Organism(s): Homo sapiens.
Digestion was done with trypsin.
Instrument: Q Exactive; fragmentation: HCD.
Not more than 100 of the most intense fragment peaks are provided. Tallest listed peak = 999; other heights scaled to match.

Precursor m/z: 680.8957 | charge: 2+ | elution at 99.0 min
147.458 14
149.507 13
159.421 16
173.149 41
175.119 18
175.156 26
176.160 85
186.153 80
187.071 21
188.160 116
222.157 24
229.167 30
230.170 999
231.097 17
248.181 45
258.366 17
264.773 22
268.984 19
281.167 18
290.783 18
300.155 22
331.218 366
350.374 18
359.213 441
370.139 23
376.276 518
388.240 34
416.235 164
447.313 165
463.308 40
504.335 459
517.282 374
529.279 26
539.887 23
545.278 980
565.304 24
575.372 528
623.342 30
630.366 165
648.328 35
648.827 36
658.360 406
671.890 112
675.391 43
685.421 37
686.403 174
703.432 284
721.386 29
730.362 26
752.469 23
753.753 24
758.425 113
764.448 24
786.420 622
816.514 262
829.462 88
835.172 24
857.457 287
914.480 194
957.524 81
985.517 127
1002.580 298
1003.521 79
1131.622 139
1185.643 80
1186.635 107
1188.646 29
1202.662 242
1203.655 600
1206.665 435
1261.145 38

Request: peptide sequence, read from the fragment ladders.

A precursor at m/z 680.8957 with charge 2+ means a neutral mass of 1359.777 Da.

y ladder, read from the C-terminal end, beginning with water plus a proton (19.018):
y1 376.276: +357.258 = K(+229.16)
y2 447.313: +71.037 = A
y3 504.335: +57.022 = G
y4 575.372: +71.037 = A
y5 703.432: +128.060 = Q
y6 816.514: +113.082 = L/I
y? 1002.580: +186.066 = maybe W, or A + D, or E + G; order not shown
Last y -> MH+ (whole peptide): 358.20 = E with the terminal +229.16

Reading the b ions from the N-terminus, with a proton (1.007) as the start:
b1 359.213: +358.206 = E with the terminal +229.16
b2 416.235: +57.022 = G
b3 545.278: +129.043 = E
b4 658.360: +113.082 = L/I
b5 786.420: +128.060 = Q
b6 857.457: +71.037 = A
b7 914.480: +57.023 = G
b8 985.517: +71.037 = A
From the end of the b ladder to the whole peptide (MH+, less water): 357.26 = K(+229.16)

Peptide match [TMT6plex]-EGEIQAGAK[TMT6plex]; calc. mass 1359.776 Da. Note that the steps do not separate L from I.

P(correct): 99%
Interpreted peaks: 376.276 y1 | 447.313 y2 | 504.335 y3 | 575.372 y4 | 703.432 y5 | 816.514 y6 | 1002.580 y8 | 359.213 b1 | 416.235 b2 | 545.278 b3 | 658.360 b4 | 786.420 b5 | 857.457 b6 | 914.480 b7 | 985.517 b8 | 686.403 y5-NH3 | 331.218 a1 | 388.240 a2 | 517.282 a3 | 630.366 a4 | 758.425 a5 | 829.462 a6 | 957.524 a8 | 671.890 precursor-H2O^2+ | 187.071 int GE | 300.155 int GEI | 230.170 tag ion